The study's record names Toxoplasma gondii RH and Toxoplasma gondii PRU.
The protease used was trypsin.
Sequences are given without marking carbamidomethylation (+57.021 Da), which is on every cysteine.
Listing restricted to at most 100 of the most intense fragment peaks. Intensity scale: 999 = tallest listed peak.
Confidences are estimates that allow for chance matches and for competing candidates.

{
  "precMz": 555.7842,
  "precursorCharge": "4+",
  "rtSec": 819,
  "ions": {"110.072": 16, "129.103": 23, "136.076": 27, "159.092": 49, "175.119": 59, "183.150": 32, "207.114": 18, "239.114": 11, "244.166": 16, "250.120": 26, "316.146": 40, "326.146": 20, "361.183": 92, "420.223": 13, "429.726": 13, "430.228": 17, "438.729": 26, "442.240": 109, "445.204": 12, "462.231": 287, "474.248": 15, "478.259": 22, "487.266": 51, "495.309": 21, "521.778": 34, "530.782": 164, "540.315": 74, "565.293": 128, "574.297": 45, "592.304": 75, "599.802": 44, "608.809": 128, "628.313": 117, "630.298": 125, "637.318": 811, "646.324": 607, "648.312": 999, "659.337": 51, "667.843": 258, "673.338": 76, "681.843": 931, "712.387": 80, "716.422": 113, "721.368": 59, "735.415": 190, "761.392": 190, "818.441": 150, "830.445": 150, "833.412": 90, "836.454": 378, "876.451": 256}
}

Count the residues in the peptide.
It contains 21 residues.

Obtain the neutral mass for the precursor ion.
Applying (m/z − 1.00728) × 4 yields 2219.108 Da.

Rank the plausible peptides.
RSPTPPVTHSSSGAPIWTGER - 99%

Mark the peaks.
y5 = 648.312; b14(2+) = 681.843; b13-H2O(2+) = 637.318; b13(2+) = 646.324; y4 = 462.231; b7 = 735.415; y6 = 761.392; b10(2+) = 530.782; b12-H2O(2+) = 608.809; b11-H2O(2+) = 565.293; y5-H2O = 630.298; b4 = 442.240; y3 = 361.183; y1 = 175.119; b15-H2O(2+) = 721.368; b9(2+) = 487.266; Imm-W = 159.092; b11(2+) = 574.297; y5-NH3(2+) = 316.146; b10-H2O(2+) = 521.778; b9-H2O(2+) = 478.259; internal THS = 326.146; Imm-H = 110.072; y7(2+) = 429.726; y4-NH3 = 445.204; internal TH = 239.114